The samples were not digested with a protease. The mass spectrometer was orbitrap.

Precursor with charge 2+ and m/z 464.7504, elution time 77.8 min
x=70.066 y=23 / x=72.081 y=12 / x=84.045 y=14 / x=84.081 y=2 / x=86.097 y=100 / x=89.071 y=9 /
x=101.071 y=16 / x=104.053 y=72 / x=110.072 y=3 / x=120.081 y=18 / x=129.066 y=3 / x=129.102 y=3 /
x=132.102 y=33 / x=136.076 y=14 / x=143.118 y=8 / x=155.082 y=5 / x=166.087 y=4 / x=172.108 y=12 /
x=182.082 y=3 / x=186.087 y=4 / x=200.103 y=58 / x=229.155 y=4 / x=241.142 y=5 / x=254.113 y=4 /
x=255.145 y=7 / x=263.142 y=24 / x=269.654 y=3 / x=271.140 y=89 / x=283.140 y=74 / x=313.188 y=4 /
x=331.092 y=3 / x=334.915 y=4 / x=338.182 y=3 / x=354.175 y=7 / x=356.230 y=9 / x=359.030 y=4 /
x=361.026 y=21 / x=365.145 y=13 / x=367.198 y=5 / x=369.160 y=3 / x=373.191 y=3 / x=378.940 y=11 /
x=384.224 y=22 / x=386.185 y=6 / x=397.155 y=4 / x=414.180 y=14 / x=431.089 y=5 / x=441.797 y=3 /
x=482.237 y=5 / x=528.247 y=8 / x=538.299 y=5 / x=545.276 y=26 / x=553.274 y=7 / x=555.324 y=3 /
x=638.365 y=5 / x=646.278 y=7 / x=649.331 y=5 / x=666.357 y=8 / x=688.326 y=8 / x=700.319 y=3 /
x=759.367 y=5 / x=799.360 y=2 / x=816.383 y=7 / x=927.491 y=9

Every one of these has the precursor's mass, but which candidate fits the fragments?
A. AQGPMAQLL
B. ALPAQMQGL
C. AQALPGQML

AQALPGQML, listed as C.

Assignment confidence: 0.99
What each peak is: {"immonium P": 70.066, "immonium Q-NH3": 84.045, "immonium L/I": 86.097, "immonium Q": 101.071, "immonium M": 104.053, "y1": 132.102, "int PG": 155.082, "a2": 172.108, "int GQ": 186.087, "b2": 200.103, "b3-NH3": 254.113, "y2": 263.142, "b3": 271.140, "int PGQ": 283.140, "int QAL": 313.188, "a4": 356.230, "b4-NH3": 367.198, "y3-H2O": 373.191, "b4": 384.224, "int PGQM": 414.180, "y5-NH3": 528.247, "b6": 538.299, "y5": 545.276, "a7": 638.365, "b7-NH3": 649.331, "b7": 666.357}